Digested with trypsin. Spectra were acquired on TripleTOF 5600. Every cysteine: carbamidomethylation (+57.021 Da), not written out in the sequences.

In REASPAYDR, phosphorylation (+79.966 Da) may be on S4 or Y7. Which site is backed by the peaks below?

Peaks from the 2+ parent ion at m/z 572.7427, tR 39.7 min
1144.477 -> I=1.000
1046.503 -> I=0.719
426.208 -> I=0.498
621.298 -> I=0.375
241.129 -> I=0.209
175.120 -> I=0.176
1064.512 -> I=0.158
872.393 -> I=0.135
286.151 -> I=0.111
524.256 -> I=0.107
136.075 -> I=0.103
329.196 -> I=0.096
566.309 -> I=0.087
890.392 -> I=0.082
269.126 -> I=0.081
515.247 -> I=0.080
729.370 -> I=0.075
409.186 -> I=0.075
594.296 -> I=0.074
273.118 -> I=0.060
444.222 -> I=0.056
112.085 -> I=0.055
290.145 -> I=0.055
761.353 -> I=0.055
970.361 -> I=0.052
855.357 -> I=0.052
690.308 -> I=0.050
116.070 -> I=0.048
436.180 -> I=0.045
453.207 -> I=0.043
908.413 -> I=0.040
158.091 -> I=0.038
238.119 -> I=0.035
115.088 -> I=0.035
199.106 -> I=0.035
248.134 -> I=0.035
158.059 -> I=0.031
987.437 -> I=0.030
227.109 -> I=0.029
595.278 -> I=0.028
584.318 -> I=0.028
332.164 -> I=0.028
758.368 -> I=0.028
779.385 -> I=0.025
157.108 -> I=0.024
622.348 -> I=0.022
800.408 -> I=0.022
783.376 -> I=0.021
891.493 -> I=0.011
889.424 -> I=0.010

The modification sits at S4, so the peptide is REAS[Phospho]PAYDR. Modification at S4 explains y3 at 453.207 and y5 at 621.298; modification at Y7 does not.

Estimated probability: 0.99
What each peak is: precursor = 1144.477, b4-H3PO4 = 426.208, y5 = 621.298, y1 = 175.120, b8-H3PO4 = 872.393, b2 = 286.151, y4 = 524.256, Imm-Y = 136.075, a3 = 329.196, y8-H3PO4 = 890.392, b2-NH3 = 269.126, b6-H3PO4 = 594.296, y2-NH3 = 273.118, y2 = 290.145, y7-H3PO4 = 761.353, b8 = 970.361, y6-H3PO4 = 690.308, y3-NH3 = 436.180, y3 = 453.207, y1-NH3 = 158.091, y1-H2O = 157.108